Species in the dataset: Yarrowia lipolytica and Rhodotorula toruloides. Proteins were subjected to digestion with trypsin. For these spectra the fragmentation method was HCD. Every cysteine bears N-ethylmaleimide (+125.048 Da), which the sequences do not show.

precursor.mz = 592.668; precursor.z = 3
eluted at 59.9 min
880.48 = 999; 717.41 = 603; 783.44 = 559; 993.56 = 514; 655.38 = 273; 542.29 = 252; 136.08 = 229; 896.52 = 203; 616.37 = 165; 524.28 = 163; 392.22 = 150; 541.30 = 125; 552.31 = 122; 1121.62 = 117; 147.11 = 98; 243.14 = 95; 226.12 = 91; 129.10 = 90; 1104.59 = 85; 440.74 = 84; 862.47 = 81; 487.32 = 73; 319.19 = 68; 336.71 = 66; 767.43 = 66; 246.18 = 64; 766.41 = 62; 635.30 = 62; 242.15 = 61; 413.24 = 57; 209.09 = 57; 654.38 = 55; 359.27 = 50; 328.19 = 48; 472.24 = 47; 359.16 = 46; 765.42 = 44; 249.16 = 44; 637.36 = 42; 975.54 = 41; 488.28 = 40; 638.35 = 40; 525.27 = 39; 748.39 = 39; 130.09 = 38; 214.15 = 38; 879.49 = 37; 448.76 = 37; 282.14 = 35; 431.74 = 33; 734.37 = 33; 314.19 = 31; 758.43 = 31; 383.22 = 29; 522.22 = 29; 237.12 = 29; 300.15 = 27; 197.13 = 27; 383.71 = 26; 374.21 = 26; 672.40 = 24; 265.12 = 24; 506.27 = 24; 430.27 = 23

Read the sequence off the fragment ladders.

With m/z 592.668 and charge 3+, the precursor has a neutral mass of 1774.982 Da.

Take water plus a proton (19.018) as the start and read the y series from the C-terminus:
y1 147.11: +128.09 = K
y2 246.18: +99.07 = V
y3 359.27: +113.09 = L/I
y4 487.32: +128.05 = Q
y5 616.37: +129.05 = E
y6 717.41: +101.04 = T
y7 880.48: +163.07 = Y
y8 993.56: +113.08 = L/I
y9 1121.62: +128.06 = Q
Beyond the last y ion, up to the whole peptide (MH+): 654.37 = a stretch that the mass alone does not identify

b ladder, read from the N-terminal end, beginning with a proton (1.007):
b2 243.14: +242.13 = possibly E + L/I, or K + N
b ion 542.29: +299.15 = possibly L/I + W
b ion 655.38: +113.09 = L/I
b ion 783.44: +128.06 = Q
b ion 896.52: +113.08 = L/I

That gives [gap 242.13][gap 299.15]LQLYTEQLVK; these steps do not settle the rest. Each L may be isoleucine.

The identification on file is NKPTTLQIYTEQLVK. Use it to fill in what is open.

The gap of 242.13 is NK, calculated 242.138.
The gap of 299.15 is PTT, calculated 299.148.
Total: 1774.983 Da calculated, 1774.982 Da from the precursor.

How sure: almost certain, 99%
Marked peaks:
| m/z | ion |
|---|---|
| 129.10 | y1-H2O |
| 130.09 | y1-NH3 |
| 136.08 | imm Y |
| 147.11 | y1 |
| 214.15 | internal-LQ-CO |
| 226.12 | b2-NH3 |
| 237.12 | internal-YT-CO |
| 242.15 | internal-LQ |
| 243.14 | b2 |
| 246.18 | y2 |
| 265.12 | internal-YT |
| 282.14 | internal-PTT-H2O |
| 300.15 | internal-PTT |
| 319.19 | b6-H2O++ |
| 328.19 | b6++ |
| 359.16 | internal-TEQ |
| 359.27 | y3 |
| 383.22 | b7-H2O++ |
| 383.71 | b7-NH3++ |
| 392.22 | b7++ |
| 413.24 | internal-PTTL |
| 431.74 | y7-H2O++ |
| 440.74 | y7++ |
| 448.76 | b8++ |
| 472.24 | internal-TEQL |
| 487.32 | y4 |
| 488.28 | y8-H2O++ |
| 522.22 | internal-YTEQ |
| 524.28 | b5-H2O |
| 541.30 | internal-PTTLQ |
| 542.29 | b5 |
| 552.31 | y9-H2O++ |
| 616.37 | y5 |
| 637.36 | b6-H2O |
| 638.35 | b6-NH3 |
| 654.38 | internal-PTTLQI |
| 655.38 | b6 |
| 717.41 | y6 |
| 758.43 | y13-H2O++ |
| 765.42 | b7-H2O |
| 766.41 | b7-NH3 |
| 767.43 | y13++ |
| 783.44 | b7 |
| 862.47 | y7-H2O |
| 879.49 | b8-NH3 |
| 880.48 | y7 |
| 896.52 | b8 |
| 975.54 | y8-H2O |
| 993.56 | y8 |
| 1104.59 | y9-NH3 |
| 1121.62 | y9 |